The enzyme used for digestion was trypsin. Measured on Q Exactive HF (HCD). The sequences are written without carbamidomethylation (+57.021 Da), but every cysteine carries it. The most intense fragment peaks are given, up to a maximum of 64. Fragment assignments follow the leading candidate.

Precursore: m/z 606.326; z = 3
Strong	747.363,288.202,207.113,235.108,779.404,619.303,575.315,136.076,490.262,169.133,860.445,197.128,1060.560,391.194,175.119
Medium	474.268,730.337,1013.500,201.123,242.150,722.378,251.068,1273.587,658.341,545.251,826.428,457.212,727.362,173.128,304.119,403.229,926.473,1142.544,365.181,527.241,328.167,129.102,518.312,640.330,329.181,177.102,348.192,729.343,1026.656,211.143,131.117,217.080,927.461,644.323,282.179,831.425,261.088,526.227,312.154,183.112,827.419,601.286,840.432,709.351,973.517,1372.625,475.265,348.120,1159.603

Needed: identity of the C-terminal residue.
Arginine (R).

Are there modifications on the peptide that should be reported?
Modifications to report: none.

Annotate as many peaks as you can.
{"y1": 175.119, "y3": 391.194, "y4": 490.262, "y5": 619.303, "y6": 747.363, "y7": 860.445, "y9": 1060.560, "b2": 201.123, "b5": 545.251, "b6": 658.341, "y6-NH3": 730.337, "y6-H2O^2+": 365.181, "b2-H2O": 183.112, "b3-H2O": 312.154, "b5-H2O": 527.241, "b6-H2O": 640.330, "b8-H2O": 826.428, "b8-NH3": 827.419, "a2": 173.128, "int. SQL": 329.181}

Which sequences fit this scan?
1. LSESQLVSLLQEVSER: almost certain
Probably mixed in: AYLPVMESFGFTADLR (3+, m/z 606.30): b2 235.108, y2 288.202, b3 348.192, y3 403.229, y4 474.268, y5 575.315, y6 722.378, y7 779.404, y8 926.473, y9 1013.500, y10 1142.544, y11 1273.587